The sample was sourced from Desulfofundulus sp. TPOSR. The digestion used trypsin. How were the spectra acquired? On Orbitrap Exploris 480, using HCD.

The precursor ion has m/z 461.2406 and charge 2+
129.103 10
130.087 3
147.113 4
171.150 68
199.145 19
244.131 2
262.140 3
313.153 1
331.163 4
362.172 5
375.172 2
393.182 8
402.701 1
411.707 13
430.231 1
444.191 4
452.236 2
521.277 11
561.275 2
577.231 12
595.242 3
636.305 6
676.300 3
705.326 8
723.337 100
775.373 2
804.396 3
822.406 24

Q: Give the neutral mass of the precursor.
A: Multiplying (m/z − 1.00728) by 2 gives a neutral mass of 920.467 Da.

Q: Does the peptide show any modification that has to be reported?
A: Nope.

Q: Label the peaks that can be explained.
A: 147.113 [y1 +K], 262.140 [y2 +D], 393.182 [y3 +M], 521.277 [y4 +K], 636.305 [y5 +D], 723.337 [y6 +S], 362.172 [y6++], 822.406 [y7 +V], 411.707 [y7++], 199.145 [b2 +VV], 775.373 [b7], 129.103 [y1-H2O], 130.087 [y1-NH3], 244.131 [y2-H2O], 375.172 [y3-H2O], 705.326 [y6-H2O], 804.396 [y7-H2O], 402.701 [y7-H2O++], 171.150 [a2], 452.236 [p-H2O++], 313.153 [int. SDK-H2O], 331.163 [int. SDK], 430.231 [int. VSDK]

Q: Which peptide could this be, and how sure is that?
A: VVSDKMDK (high, 99%)